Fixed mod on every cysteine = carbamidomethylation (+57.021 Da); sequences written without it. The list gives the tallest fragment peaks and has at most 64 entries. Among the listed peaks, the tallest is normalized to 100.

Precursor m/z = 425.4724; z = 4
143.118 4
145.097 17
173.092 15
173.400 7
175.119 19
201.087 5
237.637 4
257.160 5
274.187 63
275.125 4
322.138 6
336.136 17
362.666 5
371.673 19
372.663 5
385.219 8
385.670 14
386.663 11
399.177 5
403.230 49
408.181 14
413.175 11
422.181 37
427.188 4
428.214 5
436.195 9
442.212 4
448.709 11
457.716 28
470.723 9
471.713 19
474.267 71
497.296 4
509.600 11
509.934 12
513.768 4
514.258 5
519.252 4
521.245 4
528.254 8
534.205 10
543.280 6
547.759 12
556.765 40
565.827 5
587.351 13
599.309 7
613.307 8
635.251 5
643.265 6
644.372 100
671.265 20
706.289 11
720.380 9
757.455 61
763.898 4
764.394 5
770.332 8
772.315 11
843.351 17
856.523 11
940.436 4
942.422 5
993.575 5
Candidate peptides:
1. ATSGDHHHVIGLAEVR	99%
PTMs: none | Chemical formula: C72H115N25O23 | Calculated mass: 1697.8598 Da | Explained intensity: 72% | Backbone bonds with an ion: 13 of 15 | Species: Ferrimicrobium acidiphilum
Annotated peaks: 145.097 -> a2, 173.092 -> b2, 175.119 -> y1, 201.087 -> AE internal, 237.637 -> y4++, 257.160 -> y2-NH3, 274.187 -> y2, 275.125 -> HH internal, 385.219 -> y3-H2O, 403.230 -> y3, 413.175 -> b8-H2O++, 422.181 -> b8++, 471.713 -> b9++, 474.267 -> y4, 497.296 -> y9++, 509.600 -> y14+++, 509.934 -> y14+++ isotope, 519.252 -> b10-H2O++, 528.254 -> b10++, 543.280 -> y15+++, 547.759 -> b11-H2O++, 556.765 -> b11++, 565.827 -> y10++, 587.351 -> y5, 613.307 -> b12++, 644.372 -> y6, 706.289 -> b7, 720.380 -> y13++, 757.455 -> y7, 763.898 -> y14++, 764.394 -> y14++ isotope, 843.351 -> b8, 856.523 -> y8, 942.422 -> b9, 993.575 -> y9

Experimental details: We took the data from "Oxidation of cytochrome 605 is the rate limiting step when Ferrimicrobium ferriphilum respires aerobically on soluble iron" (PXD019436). The sample comes from Ferrimicrobium acidiphilum DSM 19497. Conditions of this sample: run type: fraction series; strain: DSM 19497; material: cells; fraction: basic reverse phase fraction 07. The digest was prepared with trypsin. The spectra come from Orbitrap Fusion, and fragmentation was by HCD.